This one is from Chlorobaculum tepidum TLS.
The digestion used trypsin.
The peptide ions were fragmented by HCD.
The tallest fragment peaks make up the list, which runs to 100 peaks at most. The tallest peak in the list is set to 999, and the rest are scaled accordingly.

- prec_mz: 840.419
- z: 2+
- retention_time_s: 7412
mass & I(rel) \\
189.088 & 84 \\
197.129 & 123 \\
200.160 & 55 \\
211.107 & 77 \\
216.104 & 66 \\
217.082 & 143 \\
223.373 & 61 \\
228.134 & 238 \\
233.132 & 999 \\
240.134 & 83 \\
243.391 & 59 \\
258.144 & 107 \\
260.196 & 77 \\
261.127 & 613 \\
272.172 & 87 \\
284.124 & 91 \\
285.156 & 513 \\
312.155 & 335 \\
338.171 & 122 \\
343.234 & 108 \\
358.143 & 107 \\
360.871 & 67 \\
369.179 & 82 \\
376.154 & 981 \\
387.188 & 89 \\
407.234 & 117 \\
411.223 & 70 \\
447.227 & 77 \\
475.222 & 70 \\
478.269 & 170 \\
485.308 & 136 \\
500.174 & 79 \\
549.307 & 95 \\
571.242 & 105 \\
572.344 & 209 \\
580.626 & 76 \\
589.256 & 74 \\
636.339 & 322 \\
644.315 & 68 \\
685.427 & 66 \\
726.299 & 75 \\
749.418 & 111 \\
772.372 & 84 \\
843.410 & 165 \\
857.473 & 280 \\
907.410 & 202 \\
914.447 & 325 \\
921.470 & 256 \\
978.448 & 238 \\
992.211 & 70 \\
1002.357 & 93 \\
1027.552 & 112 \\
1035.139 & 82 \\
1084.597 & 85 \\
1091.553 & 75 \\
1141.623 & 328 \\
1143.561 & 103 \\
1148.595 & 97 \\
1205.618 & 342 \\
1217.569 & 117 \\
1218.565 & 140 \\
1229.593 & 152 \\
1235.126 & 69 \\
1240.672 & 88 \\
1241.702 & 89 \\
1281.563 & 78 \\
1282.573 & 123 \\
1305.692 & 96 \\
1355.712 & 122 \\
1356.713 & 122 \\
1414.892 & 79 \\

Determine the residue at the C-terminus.
K (lysine).

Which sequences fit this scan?
#1 M[Oxidation]IDVGGGIGDISAAM[Oxidation]LK [0.99]

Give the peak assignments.
m/z 233.132: a2
m/z 376.154: b3
m/z 261.127: b2
m/z 285.156: internal GGGI
m/z 1205.618: y13
m/z 312.155: b3-CH4SO
m/z 1141.623: y13-CH4SO
m/z 636.339: y6
m/z 857.473: y9-CH4SO
m/z 921.470: y9
m/z 228.134: internal GGI
m/z 572.344: y6-CH4SO
m/z 478.269: y4
m/z 485.308: y5-CH4SO
m/z 197.129: b2-CH4SO
m/z 1356.713: y15-CH4SO iso1
m/z 1355.712: y15-CH4SO
m/z 407.234: y3
m/z 749.418: y7
m/z 343.234: y3-CH4SO
m/z 358.143: b3-H2O
m/z 1148.595: y12
m/z 549.307: y5
m/z 387.188: internal DISA
m/z 1084.597: y12-CH4SO
m/z 447.227: a4
m/z 260.196: y2
m/z 411.223: b4-CH4SO
m/z 475.222: b4
m/z 685.427: y7-CH4SO

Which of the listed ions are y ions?
y2, y3, y4, y5, y6, y7, y9, y12 and y13.

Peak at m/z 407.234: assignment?
That's y3 at m/z 407.234, in other words the last 3 residues (MLK), charge 1+.

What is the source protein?
Bacteriochlorophyllide d C-20 methyltransferase (bchU, Q8KGE0), residues 173 to 189.